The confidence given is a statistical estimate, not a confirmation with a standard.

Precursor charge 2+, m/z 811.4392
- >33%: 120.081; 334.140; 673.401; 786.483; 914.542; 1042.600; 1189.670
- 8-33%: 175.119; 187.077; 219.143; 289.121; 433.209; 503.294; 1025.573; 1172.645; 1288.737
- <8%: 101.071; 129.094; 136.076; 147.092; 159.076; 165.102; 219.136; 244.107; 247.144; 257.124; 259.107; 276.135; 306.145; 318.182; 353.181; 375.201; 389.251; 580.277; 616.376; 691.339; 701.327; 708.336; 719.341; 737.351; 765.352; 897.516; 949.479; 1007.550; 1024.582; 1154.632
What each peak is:
- y10, 1189.670
- Imm-F, 120.081
- b3, 334.140
- y6, 673.401
- y9, 1042.600
- y8, 914.542
- y7, 786.483
- y11, 1288.737
- b4, 433.209
- y4, 503.294
- y9-NH3, 1025.573
- y10-NH3, 1172.645
- y1, 175.119
- y8-NH3, 897.516
- y5, 616.376
- int(FQ), 276.135
- int(FV), 247.144
- y9-H2O, 1024.582
- y3, 389.251
- a2, 159.076
- b5, 580.277
- int(QQ), 257.124
- b6, 708.336
- Imm-Q, 101.071
- b8, 949.479
- int(VFQ), 375.201
- a3, 306.145
- int(AFV), 318.182
Sequence: DAFVFQQLGINTIR, secure
PTMs: none | Theoretical neutral mass: 1620.8624 Da | Precursor error: +0.9 ppm | Bond coverage: 10 of 13 | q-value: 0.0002 | Stretches of unproven order: D1-F3, T12-I13

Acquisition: The digest was prepared with trypsin.